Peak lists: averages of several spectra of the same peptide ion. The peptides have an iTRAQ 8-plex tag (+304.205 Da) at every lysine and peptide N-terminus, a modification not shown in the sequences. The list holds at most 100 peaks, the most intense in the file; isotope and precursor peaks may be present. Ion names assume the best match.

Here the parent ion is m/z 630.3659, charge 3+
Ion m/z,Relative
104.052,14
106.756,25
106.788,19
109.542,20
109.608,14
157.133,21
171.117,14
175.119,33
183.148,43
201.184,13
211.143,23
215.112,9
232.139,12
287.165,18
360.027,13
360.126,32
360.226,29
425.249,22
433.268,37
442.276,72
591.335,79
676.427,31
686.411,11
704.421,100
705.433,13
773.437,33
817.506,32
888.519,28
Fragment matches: 175.119 -> y1 +R | 232.139 -> y2 +G | 442.276 -> y4 +PI | 686.411 -> y6 +MI | 773.437 -> y7 +S | 433.268 -> b1 +Q | 591.335 -> b3 +TG | 704.421 -> b4 +L | 817.506 -> b5 +I | 215.112 -> y2-NH3 | 425.249 -> y4-NH3 | 676.427 -> a4 | 183.148 -> IP-CO internal | 211.143 -> IP internal | 104.052 -> Imm-M | 705.433 -> b4 isotope
Proposed peptide: QTGLIAIDSMIPIGR (very high)
Modifications: only the fixed ones
Share of listed intensity explained: 69%
Source protein: ATP synthase subunit alpha, chloroplastic (atpA, P56757)
Order taken from the database: T2-G3, A6-D8, M10-I11, P12-I13

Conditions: Sample: Arabidopsis thaliana. Fragmentation | HCD.